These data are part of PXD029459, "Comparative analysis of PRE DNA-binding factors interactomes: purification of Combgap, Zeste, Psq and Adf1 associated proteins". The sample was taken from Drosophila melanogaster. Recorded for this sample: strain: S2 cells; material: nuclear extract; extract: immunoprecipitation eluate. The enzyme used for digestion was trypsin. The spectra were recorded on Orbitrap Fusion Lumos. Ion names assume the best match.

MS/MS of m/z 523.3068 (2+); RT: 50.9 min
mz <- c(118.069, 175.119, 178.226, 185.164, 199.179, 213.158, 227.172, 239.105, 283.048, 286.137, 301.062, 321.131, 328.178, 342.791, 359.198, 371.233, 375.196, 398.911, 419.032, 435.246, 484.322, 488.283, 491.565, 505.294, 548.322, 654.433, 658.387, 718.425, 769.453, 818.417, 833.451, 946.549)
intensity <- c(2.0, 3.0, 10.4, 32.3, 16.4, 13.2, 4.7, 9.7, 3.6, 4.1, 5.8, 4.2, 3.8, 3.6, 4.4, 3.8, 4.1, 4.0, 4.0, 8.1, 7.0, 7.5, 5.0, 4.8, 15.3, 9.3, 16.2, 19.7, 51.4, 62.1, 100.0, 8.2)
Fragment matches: 175.119 -> y1; 185.164 -> a2; 213.158 -> b2; 286.137 -> int LDG; 435.246 -> y3; 484.322 -> y4-CH4SO; 548.322 -> y4; 654.433 -> y6-CH4SO; 718.425 -> y6; 769.453 -> y7-CH4SO; 833.451 -> y7; 946.549 -> y8
Candidate: VLDGLLIM[Oxidation]R (secure)
Modifications: oxidation on M8 | Molecular formula: C46H84N12O13S | Precursor error: -1.1 ppm | Backbone bonds with an ion: 6 of 8 | Measured neutral mass: 1044.599 Da | Residues the ladder does not order: G4-L5, I7-M8